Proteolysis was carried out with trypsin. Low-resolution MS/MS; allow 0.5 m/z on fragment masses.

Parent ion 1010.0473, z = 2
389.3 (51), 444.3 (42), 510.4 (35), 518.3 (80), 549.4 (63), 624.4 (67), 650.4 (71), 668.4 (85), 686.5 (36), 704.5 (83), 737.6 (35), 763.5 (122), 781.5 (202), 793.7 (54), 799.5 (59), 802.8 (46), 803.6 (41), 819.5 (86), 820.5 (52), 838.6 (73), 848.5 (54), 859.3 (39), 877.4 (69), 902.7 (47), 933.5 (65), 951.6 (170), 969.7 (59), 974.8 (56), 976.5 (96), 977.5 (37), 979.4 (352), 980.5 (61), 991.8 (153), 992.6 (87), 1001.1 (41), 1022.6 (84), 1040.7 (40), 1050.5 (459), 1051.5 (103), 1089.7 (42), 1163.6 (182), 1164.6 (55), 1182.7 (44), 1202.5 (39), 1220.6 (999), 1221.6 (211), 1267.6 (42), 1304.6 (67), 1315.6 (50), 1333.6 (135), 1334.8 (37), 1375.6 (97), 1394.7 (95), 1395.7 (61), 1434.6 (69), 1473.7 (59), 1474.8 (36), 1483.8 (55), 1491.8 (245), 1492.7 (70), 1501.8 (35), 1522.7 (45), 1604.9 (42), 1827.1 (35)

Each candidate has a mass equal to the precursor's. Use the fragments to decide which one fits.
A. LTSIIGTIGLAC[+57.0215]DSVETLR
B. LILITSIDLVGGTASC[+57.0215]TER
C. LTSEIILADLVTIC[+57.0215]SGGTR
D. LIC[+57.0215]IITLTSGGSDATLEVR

A; LTSIIGTIGLAC[+57.0215]DSVETLR. How many b and y ions does each candidate match? 21 for A, 0 for B, 2 for C and 1 for D.

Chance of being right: 99%
Peak identities: 389.3 y3 +TLR, 518.3 y4 +E, 704.5 y6 +SV, 819.5 y7 +D, 979.4 y8 +C[+57.0215], 1050.5 y9 +A, 1163.6 y10 +L, 1220.6 y11 +G, 1333.6 y12 +I, 1434.6 y13 +T, 1491.8 y14 +G, 1604.9 y15 +I, 802.8 y15 2+, 686.5 b7, 799.5 b8 +I, 969.7 b10 +GL, 1040.7 b11 +A, 1501.8 b15, 1202.5 y11-H2O, 1473.7 y14-H2O, 510.4 b5-H2O, 668.4 b7-H2O, 781.5 b8-H2O, 838.6 b9-H2O, 951.6 b10-H2O, 1022.6 b11-H2O, 1182.7 b12-H2O, 1483.8 b15-H2O, 1827.1 b18-H2O, 1001.1 p-H2O 2+, 820.5 y7 isotope, 980.5 y8 isotope, 1051.5 y9 isotope, 1164.6 y10 isotope, 1221.6 y11 isotope, 1334.8 y12 isotope, 1492.7 y14 isotope